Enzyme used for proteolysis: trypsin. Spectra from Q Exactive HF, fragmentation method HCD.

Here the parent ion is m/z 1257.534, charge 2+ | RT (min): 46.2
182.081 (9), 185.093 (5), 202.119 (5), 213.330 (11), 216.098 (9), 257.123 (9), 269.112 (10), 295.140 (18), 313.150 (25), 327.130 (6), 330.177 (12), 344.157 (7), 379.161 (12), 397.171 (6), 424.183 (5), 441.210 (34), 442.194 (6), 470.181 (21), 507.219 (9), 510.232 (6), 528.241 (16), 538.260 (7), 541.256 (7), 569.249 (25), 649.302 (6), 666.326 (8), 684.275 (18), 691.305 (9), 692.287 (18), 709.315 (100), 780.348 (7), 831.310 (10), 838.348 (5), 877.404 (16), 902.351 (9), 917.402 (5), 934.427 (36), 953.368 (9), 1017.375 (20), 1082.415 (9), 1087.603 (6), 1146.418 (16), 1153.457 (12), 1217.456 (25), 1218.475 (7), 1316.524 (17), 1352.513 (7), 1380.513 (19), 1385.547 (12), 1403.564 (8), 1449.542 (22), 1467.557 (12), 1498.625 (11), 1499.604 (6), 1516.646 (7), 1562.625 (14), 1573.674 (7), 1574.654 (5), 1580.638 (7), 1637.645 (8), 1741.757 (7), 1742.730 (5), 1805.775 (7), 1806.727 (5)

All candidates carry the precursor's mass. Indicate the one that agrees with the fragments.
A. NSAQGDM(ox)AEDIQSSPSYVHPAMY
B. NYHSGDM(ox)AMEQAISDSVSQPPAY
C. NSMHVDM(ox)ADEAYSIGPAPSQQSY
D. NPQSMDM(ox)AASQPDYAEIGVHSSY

Chosen: C (NSMHVDM(ox)ADEAYSIGPAPSQQSY). Matched b and y ions stand at 1 for A, 1 for B, 19 for C and 3 for D.

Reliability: 99%
Marked peaks: {"y1": 182.081, "internal PS": 185.093, "internal SQ": 216.098, "internal QQ": 257.123, "y2": 269.112, "internal PSQ-H2O": 295.140, "internal PSQ": 313.150, "internal SQQ": 344.157, "y3-H2O": 379.161, "y3": 397.171, "internal PSQQ": 441.210, "b4": 470.181, "y4-H2O": 507.219, "internal PSQQS": 528.241, "a5": 541.256, "b5": 569.249, "b6": 684.275, "y6-H2O": 691.305, "y6-NH3": 692.287, "y6": 709.315, "y7": 780.348, "b7": 831.310, "b8-CH4SO": 838.348, "y8": 877.404, "b8": 902.351, "y9-NH3": 917.402, "y9": 934.427, "b9": 1017.375, "b10-CH4SO": 1082.415, "b10": 1146.418, "b11-CH4SO": 1153.457, "b11": 1217.456, "b12-CH4SO": 1316.524, "b12": 1380.513, "b13-H2O": 1449.542, "b13": 1467.557, "b14-H2O": 1562.625, "b14": 1580.638, "b15": 1637.645, "b17-CH4SO": 1741.757}